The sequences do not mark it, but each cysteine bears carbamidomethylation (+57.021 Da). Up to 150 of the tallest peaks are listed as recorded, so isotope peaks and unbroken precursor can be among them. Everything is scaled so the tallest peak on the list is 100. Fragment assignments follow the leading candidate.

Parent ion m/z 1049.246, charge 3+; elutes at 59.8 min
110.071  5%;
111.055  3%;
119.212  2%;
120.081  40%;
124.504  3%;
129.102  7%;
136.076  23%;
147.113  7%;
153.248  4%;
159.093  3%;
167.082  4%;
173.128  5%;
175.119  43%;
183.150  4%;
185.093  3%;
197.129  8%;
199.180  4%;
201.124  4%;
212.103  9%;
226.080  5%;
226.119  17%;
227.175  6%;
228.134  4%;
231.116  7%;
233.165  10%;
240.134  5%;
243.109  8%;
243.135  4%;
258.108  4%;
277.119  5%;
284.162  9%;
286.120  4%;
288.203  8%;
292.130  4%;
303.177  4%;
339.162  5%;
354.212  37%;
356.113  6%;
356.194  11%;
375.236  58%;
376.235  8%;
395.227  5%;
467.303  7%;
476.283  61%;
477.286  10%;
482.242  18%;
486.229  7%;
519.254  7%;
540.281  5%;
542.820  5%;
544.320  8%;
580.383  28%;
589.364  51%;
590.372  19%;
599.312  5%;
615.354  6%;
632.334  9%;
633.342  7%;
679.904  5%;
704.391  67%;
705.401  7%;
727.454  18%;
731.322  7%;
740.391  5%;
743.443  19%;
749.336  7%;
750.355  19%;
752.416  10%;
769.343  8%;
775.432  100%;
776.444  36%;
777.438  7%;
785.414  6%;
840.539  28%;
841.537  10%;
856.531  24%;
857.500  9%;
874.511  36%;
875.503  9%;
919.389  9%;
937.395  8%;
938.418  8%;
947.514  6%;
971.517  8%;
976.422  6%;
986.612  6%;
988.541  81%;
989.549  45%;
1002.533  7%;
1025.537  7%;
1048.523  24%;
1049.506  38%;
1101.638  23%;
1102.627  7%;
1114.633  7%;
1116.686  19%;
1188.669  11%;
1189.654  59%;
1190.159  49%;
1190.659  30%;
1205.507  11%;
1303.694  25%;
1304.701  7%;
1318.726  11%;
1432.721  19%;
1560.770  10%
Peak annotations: 175.119 [y1+]; 288.203 [y2+]; 375.236 [y3+]; 476.283 [y4+]; 589.364 [y5+]; 704.391 [y6+]; 775.432 [y7+]; 874.511 [y8+]; 988.541 [y9+]; 1101.638 [y10+]; 1188.669 [y11+]; 1303.694 [y12+]; 1432.721 [y13+]; 1560.770 [y14+]; 727.454 [b6+]; 840.539 [b7+]; 1116.686 [b9+]; 679.904 [b11++]; 971.517 [y9-NH3+]; 233.165 [a2+]; 173.128 [internal SL-CO]; 199.180 [internal II-CO]; 201.124 [internal SL]; 226.119 [internal PQ]; 227.175 [internal II]; 228.134 [internal LN]; 243.109 [internal NQ]; 258.108 [internal QE]; 354.212 [internal PQK]; 356.194 [internal LNQ]; 467.303 [internal LPQK]; 519.254 [internal YLNQ]; 580.383 [internal PQKII]; 743.443 [internal PQKIIY]; 120.081 [imm. F]; 136.076 [imm. Y]; 477.286 [y4+ isotope]; 590.372 [y5+ isotope]; 841.537 [b7+ isotope]; 989.549 [y9+ isotope]; 1304.701 [y12+ isotope]
Candidates, best first:
- FLPQKIIYLNQLLQEDSLNVADLTSLR via the M+1 peak | 0.60
- FLPQKIIYLNQLLQ(+0.98)EDSLNVADLTSLR | 0.10
- FLPQKIIYLN(+0.98)QLLQEDSLNVADLTSLR | 0.10
- FLPQKIIYLNQ(+0.98)LLQEDSLNVADLTSLR | 0.05
From protein: Proteasome activator complex subunit 2 (PSME2, Q9UL46) | Residues: 35-61 | Observed mass: 3144.716 Da (M+1 peak)

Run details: Sample origin: Homo sapiens. Digested with trypsin. MS2 fragmentation method: HCD.